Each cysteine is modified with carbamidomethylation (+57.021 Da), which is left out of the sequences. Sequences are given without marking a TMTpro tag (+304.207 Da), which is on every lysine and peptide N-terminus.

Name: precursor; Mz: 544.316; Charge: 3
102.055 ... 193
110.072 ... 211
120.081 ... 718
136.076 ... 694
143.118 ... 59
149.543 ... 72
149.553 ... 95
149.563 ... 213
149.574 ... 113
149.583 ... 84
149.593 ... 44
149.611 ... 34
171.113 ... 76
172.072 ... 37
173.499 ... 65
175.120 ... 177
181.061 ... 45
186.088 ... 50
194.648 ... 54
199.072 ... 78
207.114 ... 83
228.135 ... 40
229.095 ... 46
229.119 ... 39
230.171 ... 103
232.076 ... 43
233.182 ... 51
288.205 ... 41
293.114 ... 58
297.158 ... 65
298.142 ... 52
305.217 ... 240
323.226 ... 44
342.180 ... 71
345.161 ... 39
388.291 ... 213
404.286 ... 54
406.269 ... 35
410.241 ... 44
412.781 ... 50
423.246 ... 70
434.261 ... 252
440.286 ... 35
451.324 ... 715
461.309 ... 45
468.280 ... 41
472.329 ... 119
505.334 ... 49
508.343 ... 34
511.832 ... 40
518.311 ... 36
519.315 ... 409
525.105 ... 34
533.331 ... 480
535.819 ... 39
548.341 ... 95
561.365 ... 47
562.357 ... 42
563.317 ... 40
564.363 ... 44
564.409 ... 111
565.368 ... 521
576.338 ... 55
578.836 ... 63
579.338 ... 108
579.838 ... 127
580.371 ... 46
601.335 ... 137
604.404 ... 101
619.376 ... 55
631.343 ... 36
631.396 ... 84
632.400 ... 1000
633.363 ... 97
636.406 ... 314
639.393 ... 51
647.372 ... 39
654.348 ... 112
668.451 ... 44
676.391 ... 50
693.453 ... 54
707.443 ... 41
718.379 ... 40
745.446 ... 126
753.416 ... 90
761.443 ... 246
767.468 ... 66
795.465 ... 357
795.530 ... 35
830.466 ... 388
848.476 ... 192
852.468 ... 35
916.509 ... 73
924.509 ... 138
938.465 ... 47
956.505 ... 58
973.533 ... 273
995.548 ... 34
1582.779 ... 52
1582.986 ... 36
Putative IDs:
1. EVVESFANK | 90%
Chemical formula: C61[13C]14H121N13[15N]4O22; Backbone bonds with an ion: 8 of 8; Order taken from the database: none
Interpreted peaks: immonium E at 102.06, immonium F at 120.08, internal AN at 186.09, internal VE at 229.12, whole tag at 305.22, a1+ at 406.27, b1+ at 434.26, y1+ at 451.32, a2+ at 505.33, b2+ at 533.33, y2-NH3+ at 548.34, y2+ at 565.37, a3+ at 604.40, y3-NH3+ at 619.38, b3+ at 632.40, y3+ at 636.41, b4+ at 761.44, b5-H2O+ at 830.47, b5+ at 848.48, b6+ at 995.55

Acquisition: The biological source of the sample is Mus musculus. Digested with trypsin. Which instrument and fragmentation? Orbitrap Fusion and HCD.